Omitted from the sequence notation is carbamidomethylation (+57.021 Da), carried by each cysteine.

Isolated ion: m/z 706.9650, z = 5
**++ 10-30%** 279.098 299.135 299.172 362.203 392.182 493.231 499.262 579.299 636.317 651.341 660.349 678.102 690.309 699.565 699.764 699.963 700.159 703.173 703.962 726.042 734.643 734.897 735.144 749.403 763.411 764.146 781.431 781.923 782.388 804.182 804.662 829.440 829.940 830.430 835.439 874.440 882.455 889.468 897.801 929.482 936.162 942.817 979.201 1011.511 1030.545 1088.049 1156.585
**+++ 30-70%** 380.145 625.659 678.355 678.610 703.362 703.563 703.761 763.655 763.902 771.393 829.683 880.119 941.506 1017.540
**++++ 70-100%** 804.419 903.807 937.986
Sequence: NTTYDLIANIVHDGKPSEGSYRIHVLHHGTGK selected as M+1 - leaning; NTTYDLIAN[Deamidated]IVHDGKPSEGSYRIHVLHHGTGK - doubtful
Protein: Ubiquitin carboxyl-terminal hydrolase 39 (USP39, Q53GS9); Position in protein: 494-525; Observed mass: 3529.789 Da (M+1 peak)
Peak assignments for the leading candidate: int YD 279.098, b3-H2O 299.135, int IAN 299.172, y4 362.203, int TYD 380.145, int YDL 392.182, int TYDL 493.231, y5 499.262, y17 3+ 625.659, y6 636.317, b12 2+ 678.355, b6-H2O 690.309, prec-H2O 5+ 703.173, prec-NH3 5+ 703.362, prec-NH3 5+ M+1 703.563, prec-NH3 5+ M+2 703.761, prec-NH3 5+ M+3 703.962, y7 749.403, y21 3+ 771.393, y14 2+ 781.431, y22 3+ 804.419, b8-H2O 874.440, y24 3+ 880.119, y16 2+ 889.468, y25 3+ 903.807, y17-NH3 2+ 929.482, y17 2+ 937.986, y26 3+ 941.506, y27 3+ 979.201, y28 3+ 1017.540, y19 2+ 1030.545, y20 2+ 1088.049, y21 2+ 1156.585

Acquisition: Taxon: Homo sapiens. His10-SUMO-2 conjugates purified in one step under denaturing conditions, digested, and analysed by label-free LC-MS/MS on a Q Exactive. Conditions of this sample: strain: U2OS; treatment: hydroxyurea; time: 24 h; extract: His10-SUMO-2 conjugate purification (denaturing). Enzyme used for proteolysis: trypsin. Note that fragmentation was by HCD.